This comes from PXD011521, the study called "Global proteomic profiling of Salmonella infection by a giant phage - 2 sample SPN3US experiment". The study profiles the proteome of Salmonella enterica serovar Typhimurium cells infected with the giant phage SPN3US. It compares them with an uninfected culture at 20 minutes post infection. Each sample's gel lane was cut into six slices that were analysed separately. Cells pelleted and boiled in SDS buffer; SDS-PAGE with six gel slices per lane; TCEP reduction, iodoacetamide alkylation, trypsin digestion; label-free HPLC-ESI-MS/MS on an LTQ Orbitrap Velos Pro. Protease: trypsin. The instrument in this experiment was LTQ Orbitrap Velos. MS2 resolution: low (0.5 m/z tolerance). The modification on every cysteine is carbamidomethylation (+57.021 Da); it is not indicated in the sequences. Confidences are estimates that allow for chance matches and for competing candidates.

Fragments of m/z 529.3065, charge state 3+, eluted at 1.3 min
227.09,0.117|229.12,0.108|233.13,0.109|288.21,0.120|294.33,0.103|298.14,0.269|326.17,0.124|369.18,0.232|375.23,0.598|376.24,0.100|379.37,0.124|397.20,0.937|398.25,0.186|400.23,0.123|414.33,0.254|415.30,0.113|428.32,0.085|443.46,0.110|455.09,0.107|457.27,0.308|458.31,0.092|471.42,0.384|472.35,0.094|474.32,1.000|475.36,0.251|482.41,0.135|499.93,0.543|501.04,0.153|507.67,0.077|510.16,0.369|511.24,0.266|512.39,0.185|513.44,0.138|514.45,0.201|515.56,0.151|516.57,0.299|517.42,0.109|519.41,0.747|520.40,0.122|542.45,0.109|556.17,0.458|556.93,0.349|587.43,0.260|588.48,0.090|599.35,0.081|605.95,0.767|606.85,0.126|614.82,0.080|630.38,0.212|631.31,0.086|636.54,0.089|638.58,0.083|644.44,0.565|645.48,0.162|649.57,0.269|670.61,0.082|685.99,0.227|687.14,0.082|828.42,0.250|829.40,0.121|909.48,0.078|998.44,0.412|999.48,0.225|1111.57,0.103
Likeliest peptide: LTGLEGEQLGIVSLR isolated at M+1
Assignment confidence: 90%
Intensity explained: 52%; Cleavages seen: 9 of 14; Neutral mass: 1584.898 Da (M+1 peak)
Matched peaks: 288.21 (y2); 294.33 (y5²⁺); 375.23 (y3); 376.24 (y3 iso1); 379.37 (y7²⁺); 443.46 (y8²⁺); 457.27 (y4-NH3); 458.31 (y4-NH3 iso1); 471.42 (b9²⁺); 474.32 (y4); 475.36 (y4 iso1); 499.93 (b10²⁺); 507.67 (y9²⁺); 556.17 (b11²⁺); 587.43 (y5); 588.48 (y5 iso1); 605.95 (b12²⁺); 644.44 (y6); 645.48 (y6 iso1); 649.57 (b13²⁺); 685.99 (y13²⁺); 828.42 (b8); 829.40 (b8 iso1); 998.44 (b10); 999.48 (b10 iso1); 1111.57 (b11)